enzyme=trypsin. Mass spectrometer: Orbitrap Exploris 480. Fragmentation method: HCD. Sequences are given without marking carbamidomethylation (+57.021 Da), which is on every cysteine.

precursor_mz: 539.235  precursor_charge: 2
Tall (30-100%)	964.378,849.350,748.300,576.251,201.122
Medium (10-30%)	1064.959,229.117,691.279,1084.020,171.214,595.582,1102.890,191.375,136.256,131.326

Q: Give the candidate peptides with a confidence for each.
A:
#1 IDTGDCSGPR - firm

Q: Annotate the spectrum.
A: y5 at 576.251; y6 at 691.279; y7 at 748.300; y8 at 849.350; y9 at 964.378; b2 at 229.117; a2 at 201.122

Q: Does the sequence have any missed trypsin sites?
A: It has none.

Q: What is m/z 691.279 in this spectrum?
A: m/z 691.279 is assigned as y6, that is, the last 6 residues (DCSGPR), charge 1+.